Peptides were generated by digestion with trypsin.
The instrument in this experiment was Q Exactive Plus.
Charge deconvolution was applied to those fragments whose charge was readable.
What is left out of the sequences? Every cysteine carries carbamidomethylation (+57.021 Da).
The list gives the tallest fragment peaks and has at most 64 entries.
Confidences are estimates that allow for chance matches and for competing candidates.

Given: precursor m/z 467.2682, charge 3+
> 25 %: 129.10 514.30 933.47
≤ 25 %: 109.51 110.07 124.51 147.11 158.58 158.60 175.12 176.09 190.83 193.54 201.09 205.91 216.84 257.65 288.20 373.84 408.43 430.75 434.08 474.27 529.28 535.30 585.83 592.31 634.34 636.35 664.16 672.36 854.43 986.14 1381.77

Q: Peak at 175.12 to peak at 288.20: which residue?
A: Gap: 113.08 | Match: leucine or isoleucine (L/I) | Residue mass: 113.08

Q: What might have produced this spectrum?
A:
1) KTLKEQGTPEIR, 99%

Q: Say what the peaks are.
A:
175.12	y1
257.65	y4++
288.20	y2
514.30	y4
529.28	y9++
585.83	y10++
636.35	y11++
672.36	y6

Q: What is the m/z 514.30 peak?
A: m/z 514.30: y4, the last 4 residues (PEIR), charge 1+.

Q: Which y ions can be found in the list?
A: y1, y2, y4, y6, y9, y10 and y11.